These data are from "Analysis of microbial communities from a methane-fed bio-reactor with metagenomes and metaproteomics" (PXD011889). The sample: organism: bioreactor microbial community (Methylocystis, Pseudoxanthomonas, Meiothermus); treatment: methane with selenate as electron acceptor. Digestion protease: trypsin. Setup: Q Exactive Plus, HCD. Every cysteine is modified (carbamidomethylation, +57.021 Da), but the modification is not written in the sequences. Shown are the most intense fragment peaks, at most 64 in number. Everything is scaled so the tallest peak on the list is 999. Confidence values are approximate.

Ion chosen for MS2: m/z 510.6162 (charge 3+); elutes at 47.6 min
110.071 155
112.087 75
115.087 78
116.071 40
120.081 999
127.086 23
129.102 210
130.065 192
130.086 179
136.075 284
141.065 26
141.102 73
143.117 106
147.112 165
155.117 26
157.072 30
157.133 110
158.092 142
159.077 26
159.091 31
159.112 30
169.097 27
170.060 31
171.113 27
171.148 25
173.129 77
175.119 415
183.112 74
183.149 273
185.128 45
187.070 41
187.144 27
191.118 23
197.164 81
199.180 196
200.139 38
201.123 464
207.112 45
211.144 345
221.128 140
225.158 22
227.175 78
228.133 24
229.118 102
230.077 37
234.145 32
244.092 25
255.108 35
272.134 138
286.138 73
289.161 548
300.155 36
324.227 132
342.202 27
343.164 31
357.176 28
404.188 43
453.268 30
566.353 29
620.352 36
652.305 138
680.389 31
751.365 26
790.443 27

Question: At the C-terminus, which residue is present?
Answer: That is arginine (R).

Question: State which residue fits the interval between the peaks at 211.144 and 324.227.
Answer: Spacing 113.083 -> leucine or isoleucine (L/I), residue mass 113.084.

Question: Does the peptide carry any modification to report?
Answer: Modifications to report: none.

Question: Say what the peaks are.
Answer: 175.119: y(1), 289.161: y(2), 404.188: y(3), 652.305: y(5), 751.365: y(6), 211.144: b(2), 324.227: b(3), 566.353: b(5), 158.092: y(1)-NH3, 272.134: y(2)-NH3, 183.149: a(2), 173.129: internal VT-CO, 183.112: internal VT-H2O, 199.180: internal LI-CO, 201.123: internal VT, 227.175: internal LI, 230.077: internal DN, 244.092: internal EN, 357.176: internal IEN, 453.268: internal PLIE, 112.087: R-NH3 immonium, 120.081: F immonium

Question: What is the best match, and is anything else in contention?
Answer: IPLIENVVTFDNR
Estimated probability: 99%

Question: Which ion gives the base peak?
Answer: m/z 120.081 corresponds to F immonium, i.e. the immonium ion of phenylalanine.